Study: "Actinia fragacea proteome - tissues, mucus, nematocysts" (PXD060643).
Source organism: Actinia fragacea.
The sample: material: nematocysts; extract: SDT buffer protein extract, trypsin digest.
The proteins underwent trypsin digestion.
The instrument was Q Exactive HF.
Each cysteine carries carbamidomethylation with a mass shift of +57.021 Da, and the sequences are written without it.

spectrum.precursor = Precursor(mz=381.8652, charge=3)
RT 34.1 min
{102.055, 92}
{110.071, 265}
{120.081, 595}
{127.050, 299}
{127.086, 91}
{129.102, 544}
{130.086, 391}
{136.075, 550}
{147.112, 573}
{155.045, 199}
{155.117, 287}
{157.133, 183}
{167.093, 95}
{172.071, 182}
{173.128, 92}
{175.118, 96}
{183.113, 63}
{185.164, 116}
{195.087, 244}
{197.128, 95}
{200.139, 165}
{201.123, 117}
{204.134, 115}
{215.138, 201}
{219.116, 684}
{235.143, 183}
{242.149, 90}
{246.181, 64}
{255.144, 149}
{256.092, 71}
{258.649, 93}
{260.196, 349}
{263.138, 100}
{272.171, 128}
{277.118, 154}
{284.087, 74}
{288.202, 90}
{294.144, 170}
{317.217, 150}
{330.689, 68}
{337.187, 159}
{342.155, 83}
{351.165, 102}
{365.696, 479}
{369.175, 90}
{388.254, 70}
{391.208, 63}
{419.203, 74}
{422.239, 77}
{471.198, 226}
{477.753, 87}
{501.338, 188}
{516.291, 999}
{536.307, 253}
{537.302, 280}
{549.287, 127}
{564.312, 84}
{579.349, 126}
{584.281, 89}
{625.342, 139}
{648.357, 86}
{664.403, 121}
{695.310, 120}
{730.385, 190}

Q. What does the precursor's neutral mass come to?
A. Taking the proton mass 1.00728 off the m/z and then multiplying by 3 gives 1142.574 Da.

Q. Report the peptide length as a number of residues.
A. It has 10 residues.

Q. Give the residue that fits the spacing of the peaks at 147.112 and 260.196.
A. A gap of 113.084 fits leucine or isoleucine (L/I), residue mass 113.084.

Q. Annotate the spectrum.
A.
- 147.112: y1
- 260.196: y2
- 536.307: y4
- 337.187: y5++
- 730.385: y6
- 365.696: y6++
- 422.239: y7++
- 172.071: b2
- 129.102: y1-H2O
- 130.086: y1-NH3
- 477.753: y8-H2O++
- 155.045: b2-NH3
- 284.087: b3-NH3
- 369.175: b7-H2O++
- 342.155: internal GHF
- 471.198: internal GHFE
- 102.055: imm(E)
- 110.071: imm(H)
- 120.081: imm(F)

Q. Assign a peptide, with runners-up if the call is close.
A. GNELGHFEIK
ID confidence: 0.99

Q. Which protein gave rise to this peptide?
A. Fibulin-1-like (LOC116290614, A0A6P8HD15, Actinia tenebrosa), residues 966 to 975.

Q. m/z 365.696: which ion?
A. m/z 365.696 = y6++; the last 6 residues (GHFEIK), charge 2+.